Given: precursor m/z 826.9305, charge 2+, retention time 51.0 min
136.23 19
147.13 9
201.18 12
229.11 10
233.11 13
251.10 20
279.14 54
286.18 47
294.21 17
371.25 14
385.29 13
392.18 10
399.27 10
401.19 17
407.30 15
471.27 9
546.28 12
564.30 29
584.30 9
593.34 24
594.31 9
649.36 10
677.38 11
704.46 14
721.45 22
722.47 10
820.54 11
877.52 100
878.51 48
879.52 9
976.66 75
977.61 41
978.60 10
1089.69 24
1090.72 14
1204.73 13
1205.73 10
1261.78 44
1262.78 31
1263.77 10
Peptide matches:
1. YDIGDIVGVQGEIFK - 99%
Formula: C76H117N17O24
Mass error: +0.4 ppm
Matched intensity: 77%
Bond coverage: 12 of 14
Protein match: Lysine--tRNA ligase (lysS, B8I5W4)
Taxon: Ruminiclostridium cellulolyticum
Residues whose order the peaks leave open: Y1-D2, G11-E12
Peak annotations:
136.23 19 n/a
147.13 9 y1
201.18 12 n/a
229.11 10 n/a
233.11 13 n/a
251.10 20 a2
279.14 54 b2
286.18 47 n/a
294.21 17 y2
371.25 14 n/a
385.29 13 n/a
392.18 10 b3
399.27 10 n/a
401.19 17 n/a
407.30 15 y3
471.27 9 n/a
546.28 12 b5-H2O
564.30 29 b5
584.30 9 n/a
593.34 24 y5
594.31 9 y5 isotope
649.36 10 a6
677.38 11 b6
704.46 14 y6-NH3
721.45 22 y6
722.47 10 y6 isotope
820.54 11 y7
877.52 100 y8
878.51 48 y8 isotope
879.52 9 n/a
976.66 75 y9
977.61 41 y9 isotope
978.60 10 n/a
1089.69 24 y10
1090.72 14 y10 isotope
1204.73 13 y11
1205.73 10 y11 isotope
1261.78 44 y12
1262.78 31 y12 isotope
1263.77 10 n/a

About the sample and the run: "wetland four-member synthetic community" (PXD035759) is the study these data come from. Experimental condition: organism: Ruminiclostridium cellulolyticum + Desulfovibrio vulgaris + Methanospirillum hungatei + Methanosaeta concilii; strain: H10 + Hildenborough + JF-1 + GP6; material: cells (quad-culture cell pellet); medium: modified VM medium with 10 g/L cellulose. Proteolytic enzyme: trypsin. Spectra were acquired by HCD fragmentation; the instrument was LTQ Orbitrap Elite. MS2 resolution: low (0.5 m/z tolerance).